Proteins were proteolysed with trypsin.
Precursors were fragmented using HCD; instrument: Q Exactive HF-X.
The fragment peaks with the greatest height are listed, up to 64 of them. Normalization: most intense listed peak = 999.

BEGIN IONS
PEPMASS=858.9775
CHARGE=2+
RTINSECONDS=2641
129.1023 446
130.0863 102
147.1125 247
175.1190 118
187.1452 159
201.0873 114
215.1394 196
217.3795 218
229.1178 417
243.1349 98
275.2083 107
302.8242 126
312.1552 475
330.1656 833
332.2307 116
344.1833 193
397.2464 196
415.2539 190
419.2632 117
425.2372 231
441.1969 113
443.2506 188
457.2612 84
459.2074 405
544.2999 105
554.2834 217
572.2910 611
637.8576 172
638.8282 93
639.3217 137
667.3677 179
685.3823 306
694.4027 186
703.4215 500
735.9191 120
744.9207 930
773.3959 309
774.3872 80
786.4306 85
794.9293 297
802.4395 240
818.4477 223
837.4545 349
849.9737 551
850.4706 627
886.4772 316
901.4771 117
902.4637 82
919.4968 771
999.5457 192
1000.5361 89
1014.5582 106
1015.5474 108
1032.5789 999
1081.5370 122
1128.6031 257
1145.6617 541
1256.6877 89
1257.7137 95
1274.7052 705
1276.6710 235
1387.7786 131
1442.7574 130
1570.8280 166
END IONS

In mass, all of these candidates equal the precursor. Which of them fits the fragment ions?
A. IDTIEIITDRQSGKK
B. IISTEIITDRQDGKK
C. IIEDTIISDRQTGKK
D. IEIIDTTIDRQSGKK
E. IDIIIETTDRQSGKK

Answer A: IDTIEIITDRQSGKK. Matching b and y ions: 22 for A, 8 for B, 12 for C, 13 for D and 12 for E.

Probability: 0.99
Annotation: 147.11: y1, 275.21: y2, 332.23: y3, 419.26: y4, 703.42: y6, 818.45: y7, 919.50: y8, 1032.58: y9, 1145.66: y10, 1274.71: y11, 637.86: y11++, 1387.78: y12, 694.40: y12++, 744.92: y13++, 802.44: y14++, 229.12: b2, 330.17: b3, 443.25: b4, 572.29: b5, 685.38: b6, 1442.76: b13, 1570.83: b14, 129.10: y1-H2O, 130.09: y1-NH3, 901.48: y8-H2O, 902.46: y8-NH3, 1014.56: y9-H2O, 1015.55: y9-NH3, 1256.69: y11-H2O, 735.92: y13-H2O++, 312.16: b3-H2O, 425.24: b4-H2O, 554.28: b5-H2O, 667.37: b6-H2O, 415.25: a4, 544.30: a5, 849.97: p-H2O++, 850.47: p-NH3++, 187.15: internal TI-CO, 215.14: internal TI, 243.13: internal IE, 344.18: internal TIE, 459.21: internal DTIE